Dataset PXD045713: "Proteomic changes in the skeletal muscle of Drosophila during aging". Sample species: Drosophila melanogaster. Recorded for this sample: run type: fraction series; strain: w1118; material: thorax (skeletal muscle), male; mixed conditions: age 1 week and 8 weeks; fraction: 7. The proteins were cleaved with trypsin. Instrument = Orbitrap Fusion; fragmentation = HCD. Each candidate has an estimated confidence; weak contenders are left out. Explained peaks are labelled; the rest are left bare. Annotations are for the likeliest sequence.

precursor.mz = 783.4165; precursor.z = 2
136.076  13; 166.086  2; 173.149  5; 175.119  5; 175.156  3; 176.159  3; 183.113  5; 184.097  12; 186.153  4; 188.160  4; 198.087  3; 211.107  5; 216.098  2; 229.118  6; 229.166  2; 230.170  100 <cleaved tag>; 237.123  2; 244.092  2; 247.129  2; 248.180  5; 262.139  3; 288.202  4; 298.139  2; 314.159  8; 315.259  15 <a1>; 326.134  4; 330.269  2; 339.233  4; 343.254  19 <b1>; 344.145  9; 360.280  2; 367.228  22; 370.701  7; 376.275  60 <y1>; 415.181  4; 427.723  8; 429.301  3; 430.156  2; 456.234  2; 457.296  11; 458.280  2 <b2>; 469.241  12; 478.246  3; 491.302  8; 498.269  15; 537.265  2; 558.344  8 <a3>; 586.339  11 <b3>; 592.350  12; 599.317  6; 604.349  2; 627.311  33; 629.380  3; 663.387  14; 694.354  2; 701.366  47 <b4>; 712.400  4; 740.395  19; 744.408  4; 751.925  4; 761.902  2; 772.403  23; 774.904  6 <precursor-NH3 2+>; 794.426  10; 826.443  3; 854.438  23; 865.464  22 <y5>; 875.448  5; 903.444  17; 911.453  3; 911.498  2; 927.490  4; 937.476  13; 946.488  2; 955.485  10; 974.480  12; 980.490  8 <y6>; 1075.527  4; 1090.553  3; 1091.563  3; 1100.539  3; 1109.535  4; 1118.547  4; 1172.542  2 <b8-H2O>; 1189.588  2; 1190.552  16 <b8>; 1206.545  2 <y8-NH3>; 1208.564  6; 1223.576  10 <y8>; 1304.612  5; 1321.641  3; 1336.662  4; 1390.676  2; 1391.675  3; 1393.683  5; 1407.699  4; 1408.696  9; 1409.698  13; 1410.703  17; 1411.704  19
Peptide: [+229.1629]-LDQDNDM[+15.9949]LK[+229.1629]
Probability: 90%
Competing matches: none close
Mods: a TMT 6/10/11-plex tag on the N-terminus, oxidation on M7 and a TMT 6/10/11-plex tag on K9
Molecular formula: C60[13C]8H114N14[15N]2O23S
Monoisotopic mass: 1564.8173 Da
Explained intensity: 37%
Bond coverage: 5 of 8
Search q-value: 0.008
From protein: Grasp65 (Grasp65, Q9VW57)
Position in protein: 48-56
Protein's organism: Drosophila melanogaster
Neutral mass: 1564.818 Da
Stretches of unproven order: N5-L8